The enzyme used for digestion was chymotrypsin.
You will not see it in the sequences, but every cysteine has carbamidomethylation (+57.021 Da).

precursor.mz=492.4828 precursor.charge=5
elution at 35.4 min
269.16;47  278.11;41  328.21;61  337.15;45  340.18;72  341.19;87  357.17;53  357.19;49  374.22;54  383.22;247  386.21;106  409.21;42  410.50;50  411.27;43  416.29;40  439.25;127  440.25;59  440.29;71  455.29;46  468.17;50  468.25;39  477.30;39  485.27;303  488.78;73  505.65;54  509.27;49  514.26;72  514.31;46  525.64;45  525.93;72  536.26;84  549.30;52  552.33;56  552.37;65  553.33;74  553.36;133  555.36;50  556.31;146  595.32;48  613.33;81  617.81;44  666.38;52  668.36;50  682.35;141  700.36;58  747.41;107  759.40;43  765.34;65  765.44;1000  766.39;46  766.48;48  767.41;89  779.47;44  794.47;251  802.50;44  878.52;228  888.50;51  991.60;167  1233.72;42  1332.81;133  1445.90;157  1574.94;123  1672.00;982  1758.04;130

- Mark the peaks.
  553.36 (y4), 765.44 (y6), 383.22 (y6++), 878.52 (y7), 991.60 (y8), 1332.81 (y11), 1445.90 (y12), 1574.94 (y13), 525.64 (y13+++), 1672.00 (y14), 386.21 (b3), 485.27 (b4), 556.31 (b5), 613.33 (b6), 700.36 (b7), 374.22 (y6-H2O++), 779.47 (y13-NH3++), 468.25 (b4-NH3), 595.32 (b6-H2O), 682.35 (b7-H2O), 357.17 (internal QEV), 439.25 (internal PELV)

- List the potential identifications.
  {"KQEVAGSSPELVNKLIPDHIKR": "almost certain, 99%"}

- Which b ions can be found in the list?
  b3, b4, b5, b6 and b7.